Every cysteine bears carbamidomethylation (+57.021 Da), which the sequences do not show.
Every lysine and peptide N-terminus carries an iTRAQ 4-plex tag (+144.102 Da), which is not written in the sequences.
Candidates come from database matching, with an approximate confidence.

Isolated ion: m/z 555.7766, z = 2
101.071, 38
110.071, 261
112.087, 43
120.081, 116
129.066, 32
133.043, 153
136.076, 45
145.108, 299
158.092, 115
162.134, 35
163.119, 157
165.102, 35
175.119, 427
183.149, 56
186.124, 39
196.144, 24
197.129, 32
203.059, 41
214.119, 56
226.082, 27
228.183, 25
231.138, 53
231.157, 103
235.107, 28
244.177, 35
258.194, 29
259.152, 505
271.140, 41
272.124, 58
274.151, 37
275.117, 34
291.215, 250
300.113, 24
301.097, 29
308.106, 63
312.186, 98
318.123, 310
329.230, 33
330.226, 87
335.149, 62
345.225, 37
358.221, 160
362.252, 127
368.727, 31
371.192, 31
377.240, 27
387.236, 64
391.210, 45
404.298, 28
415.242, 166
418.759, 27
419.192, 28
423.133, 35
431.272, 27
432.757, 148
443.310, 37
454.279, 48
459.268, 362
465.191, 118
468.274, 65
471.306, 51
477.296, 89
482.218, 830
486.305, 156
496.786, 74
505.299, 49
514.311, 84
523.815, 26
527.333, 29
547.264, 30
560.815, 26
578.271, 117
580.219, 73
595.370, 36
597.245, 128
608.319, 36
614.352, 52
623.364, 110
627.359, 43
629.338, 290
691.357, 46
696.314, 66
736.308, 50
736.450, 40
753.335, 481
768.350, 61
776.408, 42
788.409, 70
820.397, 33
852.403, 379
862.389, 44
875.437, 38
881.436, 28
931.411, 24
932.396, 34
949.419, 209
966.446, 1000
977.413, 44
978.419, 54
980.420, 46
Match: NVGVDFCR
Estimated confidence: very high
Close rivals: none in contention
PTMs: only the fixed ones; Chemical formula: C44[13C]3H75N14[15N]O14S; Calculated mass: 1109.5410 Da; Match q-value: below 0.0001; Protein's organism: Mus musculus; Order taken from the database: none
Peaks accounted for: y1 (175.119), y2 (335.149), y3 (482.218), y4 (597.245), y5 (696.314), y6 (753.335), y7 (852.403), b1 (259.152), b2 (358.221), b3 (415.242), b4 (514.311), b5 (629.338), b6 (776.408), y1-NH3 (158.092), y2-NH3 (318.123), y3-NH3 (465.191), y4-NH3 (580.219), y6-NH3 (736.308), a1 (231.157), a2 (330.226), parent-NH3(2+) (547.264), internal-GVD (272.124), internal-FC (308.106), internal-VGVD (371.192), internal-GVDF (419.192), internal-DFC (423.133), R-NH3 immonium (112.087), F immonium (120.081), C(cam) immonium (133.043), whole tag (145.108)

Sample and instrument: The origin of the sample is Mus musculus. Recorded for this sample: material: sperm; itraq mix: Cmtm4 knockout and wild type. The digest was prepared with trypsin. Tandem mass spectra were obtained on Q Exactive.